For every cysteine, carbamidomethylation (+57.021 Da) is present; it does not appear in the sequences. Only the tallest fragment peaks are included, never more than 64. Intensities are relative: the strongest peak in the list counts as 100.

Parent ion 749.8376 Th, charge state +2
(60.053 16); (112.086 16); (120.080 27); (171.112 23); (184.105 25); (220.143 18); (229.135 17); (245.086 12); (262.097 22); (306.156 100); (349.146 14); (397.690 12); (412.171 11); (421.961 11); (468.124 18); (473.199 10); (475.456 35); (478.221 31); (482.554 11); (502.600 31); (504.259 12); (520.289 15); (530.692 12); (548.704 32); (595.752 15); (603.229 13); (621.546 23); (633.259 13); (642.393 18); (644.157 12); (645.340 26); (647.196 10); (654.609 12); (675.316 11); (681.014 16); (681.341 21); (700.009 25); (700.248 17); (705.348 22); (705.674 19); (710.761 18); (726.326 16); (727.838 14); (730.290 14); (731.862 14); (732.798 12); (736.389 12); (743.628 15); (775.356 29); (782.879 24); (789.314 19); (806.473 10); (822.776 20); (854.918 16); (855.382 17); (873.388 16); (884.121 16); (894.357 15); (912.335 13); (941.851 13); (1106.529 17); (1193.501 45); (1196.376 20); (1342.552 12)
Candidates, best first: not identified
Precursor neutral mass: 1497.661 Da

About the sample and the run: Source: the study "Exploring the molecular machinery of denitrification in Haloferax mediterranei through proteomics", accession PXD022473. Organism: Haloferax mediterranei ATCC 33500. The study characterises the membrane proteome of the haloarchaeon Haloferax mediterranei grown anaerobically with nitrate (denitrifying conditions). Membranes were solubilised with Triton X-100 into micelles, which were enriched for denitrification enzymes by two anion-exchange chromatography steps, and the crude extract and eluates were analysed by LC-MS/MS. The sample: strain: R-4 (ATCC 33500); material: membrane fraction (detergent micelles); genotype: wild type; treatment: anaerobic with 50 mM nitrate (denitrifying); time: 6 days anaerobic incubation; medium: 20% salt water with 0.5% yeast extract; extract: Triton X-100 solubilised membrane proteins; method: reversed-phase peptide LC, positive ESI QTOF, Auto MS/MS. Digestion was done with trypsin. These are CID spectra.